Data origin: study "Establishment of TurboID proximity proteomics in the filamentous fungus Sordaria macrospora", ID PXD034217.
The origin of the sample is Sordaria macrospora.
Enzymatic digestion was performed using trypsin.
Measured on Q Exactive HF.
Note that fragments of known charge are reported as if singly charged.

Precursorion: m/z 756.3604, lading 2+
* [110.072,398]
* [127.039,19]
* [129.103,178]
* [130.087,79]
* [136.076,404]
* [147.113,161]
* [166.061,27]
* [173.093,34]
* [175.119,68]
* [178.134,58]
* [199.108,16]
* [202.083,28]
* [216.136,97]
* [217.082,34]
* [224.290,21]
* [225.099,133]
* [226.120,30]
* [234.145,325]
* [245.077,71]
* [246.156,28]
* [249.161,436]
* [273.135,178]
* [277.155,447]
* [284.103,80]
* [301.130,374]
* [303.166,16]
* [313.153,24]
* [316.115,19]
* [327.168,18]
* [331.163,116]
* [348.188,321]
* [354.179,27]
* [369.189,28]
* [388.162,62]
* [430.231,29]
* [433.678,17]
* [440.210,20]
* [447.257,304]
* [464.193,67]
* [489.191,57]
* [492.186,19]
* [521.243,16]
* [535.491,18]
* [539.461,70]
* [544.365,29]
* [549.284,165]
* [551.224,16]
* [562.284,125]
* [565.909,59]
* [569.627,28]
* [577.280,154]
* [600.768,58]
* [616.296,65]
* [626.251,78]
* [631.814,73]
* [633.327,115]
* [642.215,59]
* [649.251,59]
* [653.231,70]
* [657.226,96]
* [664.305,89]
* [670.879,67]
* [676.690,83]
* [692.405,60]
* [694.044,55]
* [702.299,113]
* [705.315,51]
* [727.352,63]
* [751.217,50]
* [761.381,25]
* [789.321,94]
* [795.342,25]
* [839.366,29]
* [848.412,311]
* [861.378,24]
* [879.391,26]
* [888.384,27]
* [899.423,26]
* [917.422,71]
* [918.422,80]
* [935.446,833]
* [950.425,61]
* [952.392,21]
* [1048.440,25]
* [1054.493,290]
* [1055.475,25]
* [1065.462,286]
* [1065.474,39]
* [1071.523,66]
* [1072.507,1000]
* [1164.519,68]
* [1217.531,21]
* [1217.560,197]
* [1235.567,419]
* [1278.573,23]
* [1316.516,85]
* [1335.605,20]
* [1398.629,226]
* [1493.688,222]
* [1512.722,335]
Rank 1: IYYHSSQADVNSK [0.99]
Intensity explained: 75% | Bond coverage: 12 of 12 | Observed mass: 1510.706 Da
Labelled peaks: 1072.507 is y10, 935.446 is y9, 277.155 is b2, 249.161 is a2, 1235.567 is y11, 136.076 is Imm-Y, 110.072 is Imm-H, 301.130 is int YH, 234.145 is y2, 348.188 is y3, 848.412 is y8, 447.257 is y4, 1054.493 is y10-H2O, 1065.462 is b9, 1398.629 is y12, 1217.560 is y11-H2O, 129.103 is y1-H2O, 273.135 is int YH-CO, 549.284 is a4, 147.113 is y1, 577.280 is b4, 225.099 is int HS, 562.284 is y5, 331.163 is y3-NH3, 633.327 is y6, 216.136 is y2-H2O, 664.305 is b5, 918.422 is y9-NH3, 130.087 is y1-NH3, 917.422 is y9-H2O, 1164.519 is b10, 464.193 is int YYH, 616.296 is y6-NH3, 388.162 is int YHS, 950.425 is b8, 430.231 is y4-NH3, 202.083 is int NS, 879.391 is b7, 1048.440 is b9-NH3, 761.381 is y7, 1055.475 is y10-NH3, 861.378 is b7-H2O, 1278.573 is b11, 551.224 is int YYHS